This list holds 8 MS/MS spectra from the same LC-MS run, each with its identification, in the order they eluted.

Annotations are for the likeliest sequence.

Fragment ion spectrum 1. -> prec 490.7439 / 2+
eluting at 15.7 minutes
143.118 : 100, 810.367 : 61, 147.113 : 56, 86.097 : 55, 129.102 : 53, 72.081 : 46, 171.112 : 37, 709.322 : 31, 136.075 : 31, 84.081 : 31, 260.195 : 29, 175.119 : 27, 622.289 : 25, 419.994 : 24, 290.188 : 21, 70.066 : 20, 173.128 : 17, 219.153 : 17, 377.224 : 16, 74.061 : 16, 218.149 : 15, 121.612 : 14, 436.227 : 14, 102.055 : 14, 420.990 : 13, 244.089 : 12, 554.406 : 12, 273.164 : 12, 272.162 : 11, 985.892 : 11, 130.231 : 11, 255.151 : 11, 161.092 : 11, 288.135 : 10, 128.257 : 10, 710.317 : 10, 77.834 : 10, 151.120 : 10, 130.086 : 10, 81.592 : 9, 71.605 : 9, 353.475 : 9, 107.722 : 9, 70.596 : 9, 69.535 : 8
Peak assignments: 175.119 = y1 +R; 436.227 = y3 +FN; 622.289 = y5 +GE; 709.322 = y6 +S; 810.367 = y7 +T; 171.112 = b2 +AV; 272.162 = b3 +T; 143.118 = a2; 72.081 = V immonium; 74.061 = T immonium; 102.055 = E immonium
Likeliest peptide: AVTSGEFNR
ID confidence: very strong, 99%
Explained intensity: 39%; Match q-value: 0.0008; Species: Aspergillus brasiliensis

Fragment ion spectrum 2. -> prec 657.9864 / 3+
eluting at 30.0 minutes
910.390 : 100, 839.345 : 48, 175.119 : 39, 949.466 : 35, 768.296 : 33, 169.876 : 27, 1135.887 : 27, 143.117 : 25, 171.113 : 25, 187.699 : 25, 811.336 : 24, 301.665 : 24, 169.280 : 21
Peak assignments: 175.119 = y1 +R; 949.466 = y7; 171.113 = b2 +AV; 839.345 = b8; 910.390 = b9 +A; 143.117 = a2
Likeliest peptide: AVTEHDDAALQELM[Oxidation]EKR
ID confidence: strong, 90%
Explained intensity: 60%; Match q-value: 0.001; Species: Aspergillus brasiliensis

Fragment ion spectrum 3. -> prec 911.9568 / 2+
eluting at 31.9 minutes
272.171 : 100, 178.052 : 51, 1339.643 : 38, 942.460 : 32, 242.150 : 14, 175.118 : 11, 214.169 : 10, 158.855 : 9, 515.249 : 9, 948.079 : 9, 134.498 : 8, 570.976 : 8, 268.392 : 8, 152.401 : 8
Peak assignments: 175.118 = y1 +R; 272.171 = y2 +P; 515.249 = y4 +QD; 942.460 = y8; 1339.643 = y12; 242.150 = b2 +IQ
Likeliest peptide: IQQNPNSVGQEIQDPR
ID confidence: strong, 90%
Explained intensity: 65%; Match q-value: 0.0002; Species: Aspergillus brasiliensis

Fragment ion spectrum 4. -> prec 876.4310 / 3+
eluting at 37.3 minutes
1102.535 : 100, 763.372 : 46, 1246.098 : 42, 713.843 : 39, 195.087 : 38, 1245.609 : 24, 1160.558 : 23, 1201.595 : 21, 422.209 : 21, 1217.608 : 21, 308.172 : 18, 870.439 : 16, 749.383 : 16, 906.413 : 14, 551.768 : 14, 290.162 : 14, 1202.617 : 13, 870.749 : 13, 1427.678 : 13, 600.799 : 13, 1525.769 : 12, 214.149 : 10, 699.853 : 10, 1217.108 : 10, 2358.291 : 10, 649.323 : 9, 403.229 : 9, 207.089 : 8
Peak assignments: 403.229 = y3 +LDR; 906.413 = y8; 1102.535 = y10 +PV; 551.768 = y10++; 1201.595 = y11 +V; 1427.678 = y13 +PE; 1160.558 = y21++; 1217.108 = y22++ +I; 1245.609 = y23++ +G; 195.087 = b2 +HG; 308.172 = b3 +I; 422.209 = b4 +N; 600.799 = b11++; 649.323 = b12++ +P; 713.843 = b13++ +E; 1525.769 = b14 +V; 763.372 = b14++; 290.162 = b3-H2O; 870.439 = parent-H2O+++; 870.749 = parent-NH3+++; 1217.608 = y22++ M+1
Likeliest peptide: HGINPANREPNPEVPVSTAEDLDR
ID confidence: strong, 90%
Explained intensity: 82%; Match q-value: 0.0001; Species: Aspergillus brasiliensis

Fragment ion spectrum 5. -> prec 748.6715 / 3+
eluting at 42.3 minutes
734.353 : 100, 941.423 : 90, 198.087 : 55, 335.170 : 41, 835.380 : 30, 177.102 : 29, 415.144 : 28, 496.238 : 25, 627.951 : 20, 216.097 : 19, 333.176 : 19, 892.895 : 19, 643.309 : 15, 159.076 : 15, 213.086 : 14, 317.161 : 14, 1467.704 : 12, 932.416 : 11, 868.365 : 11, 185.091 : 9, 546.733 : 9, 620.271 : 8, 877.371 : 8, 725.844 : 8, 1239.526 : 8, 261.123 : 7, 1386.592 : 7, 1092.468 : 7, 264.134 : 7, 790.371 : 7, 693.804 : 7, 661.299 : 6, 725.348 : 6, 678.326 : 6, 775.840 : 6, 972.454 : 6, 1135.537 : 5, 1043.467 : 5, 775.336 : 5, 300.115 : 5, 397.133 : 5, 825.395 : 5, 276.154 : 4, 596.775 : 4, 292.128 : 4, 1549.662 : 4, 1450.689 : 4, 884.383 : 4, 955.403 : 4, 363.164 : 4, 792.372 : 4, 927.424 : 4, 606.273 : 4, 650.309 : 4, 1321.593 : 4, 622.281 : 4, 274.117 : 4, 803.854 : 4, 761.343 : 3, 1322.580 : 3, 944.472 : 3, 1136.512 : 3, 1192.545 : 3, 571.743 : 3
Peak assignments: 276.154 = y2 +EK; 333.176 = y3 +G; 496.238 = y4 +Y; 643.309 = y5 +F; 790.371 = y6 +F; 927.424 = y7 +H; 650.309 = y10++ +SRE; 1467.704 = y12 +PA; 734.353 = y12++; 835.380 = y14++ +SD; 892.895 = y15++ +D; 941.423 = y16++ +P; 1043.467 = y18++ +GF; 159.076 = b2 +AS; 216.097 = b3 +G; 363.164 = b4 +F; 725.348 = y12-H2O++; 725.844 = y12-NH3++; 884.383 = y15-NH3++; 932.416 = y16-H2O++; 198.087 = b3-H2O; 335.170 = a4; 185.091 = internal PD-CO; 213.086 = internal PD; 274.117 = internal SGF-H2O; 292.128 = internal SGF; 415.144 = internal PDSD; 678.326 = internal PASREH
Likeliest peptide: ASGFPDSDPASREHFFYGEK
ID confidence: very strong, 99%
Explained intensity: 70%; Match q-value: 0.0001; Species: Aspergillus brasiliensis

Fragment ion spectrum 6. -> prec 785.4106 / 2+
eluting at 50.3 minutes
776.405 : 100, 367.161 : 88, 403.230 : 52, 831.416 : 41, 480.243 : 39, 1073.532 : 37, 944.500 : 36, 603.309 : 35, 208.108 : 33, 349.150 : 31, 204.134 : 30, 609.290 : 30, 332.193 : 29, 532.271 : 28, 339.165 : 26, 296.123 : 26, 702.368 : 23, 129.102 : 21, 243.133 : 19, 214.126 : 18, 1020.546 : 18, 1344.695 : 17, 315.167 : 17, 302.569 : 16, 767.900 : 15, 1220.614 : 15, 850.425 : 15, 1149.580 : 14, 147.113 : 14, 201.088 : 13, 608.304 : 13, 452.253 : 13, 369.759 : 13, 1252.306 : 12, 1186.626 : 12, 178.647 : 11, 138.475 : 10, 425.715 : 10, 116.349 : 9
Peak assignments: 147.113 = y1 +K; 204.134 = y2 +G; 332.193 = y3 +Q; 403.230 = y4 +A; 532.271 = y5 +E; 603.309 = y6 +A; 702.368 = y7 +V; 831.416 = y8 +E; 944.500 = y9 +I; 1073.532 = y10 +E; 1186.626 = y11 +L; 1344.695 = y13 +SA; 129.102 = y1-H2O; 315.167 = y3-NH3; 208.108 = b2-H2O; 296.123 = b3-NH3; 367.161 = b4-NH3; 480.243 = b5-NH3; 608.304 = b6-H2O; 609.290 = b6-NH3; 850.425 = b8-H2O; 1020.546 = b10-H2O; 1149.580 = b11-H2O; 1220.614 = b12-H2O; 776.405 = parent-H2O++; 201.088 = internal AE; 243.133 = internal LE
Likeliest peptide: QPSALEIEVAEAQGK
ID confidence: very strong, 99%
Explained intensity: 82%; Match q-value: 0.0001; Species: Aspergillus brasiliensis

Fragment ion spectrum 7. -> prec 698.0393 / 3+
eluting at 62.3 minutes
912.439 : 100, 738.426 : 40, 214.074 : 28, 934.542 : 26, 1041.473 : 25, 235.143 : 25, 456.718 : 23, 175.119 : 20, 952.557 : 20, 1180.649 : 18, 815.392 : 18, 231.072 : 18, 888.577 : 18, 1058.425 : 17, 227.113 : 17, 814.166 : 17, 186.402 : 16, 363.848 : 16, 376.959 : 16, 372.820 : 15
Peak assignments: 175.119 = y1 +R; 815.392 = y6; 912.439 = y7 +P; 456.718 = y7++; 1041.473 = y8 +E; 738.426 = b8; 952.557 = b10 +IT; 1180.649 = b12 +VE; 934.542 = b10-H2O
Likeliest peptide: GRLPAGSVITVEPGIYFC[Carbamidomethyl]R
ID confidence: strong, 90%
Explained intensity: 59%; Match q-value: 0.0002; Species: Aspergillus brasiliensis

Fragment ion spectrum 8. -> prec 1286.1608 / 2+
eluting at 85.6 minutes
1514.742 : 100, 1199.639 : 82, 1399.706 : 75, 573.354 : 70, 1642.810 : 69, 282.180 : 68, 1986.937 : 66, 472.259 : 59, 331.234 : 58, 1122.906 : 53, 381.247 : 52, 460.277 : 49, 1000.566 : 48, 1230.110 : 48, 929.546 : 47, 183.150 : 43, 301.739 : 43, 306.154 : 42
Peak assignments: 331.234 = y3 +AIK; 460.277 = y4 +E; 573.354 = y5 +L; 1000.566 = y9; 1199.639 = y11 +AQ; 1399.706 = y13 +AE; 1514.742 = y14 +D; 1642.810 = y15 +Q; 1986.937 = y18 +GTW; 282.180 = b3 +IPA; 381.247 = b4 +V; 183.150 = a2
Likeliest peptide: IPAVGFGTWQDAEAQEQAVLEAIK
ID confidence: strong, 90%
Explained intensity: 73%; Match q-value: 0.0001; Species: Aspergillus brasiliensis

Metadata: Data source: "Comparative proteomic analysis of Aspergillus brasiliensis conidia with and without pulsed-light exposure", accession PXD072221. The biological material was derived from Aspergillus brasiliensis CBS 101740. Proteins were digested with trypsin. Instrument: Q Exactive HF.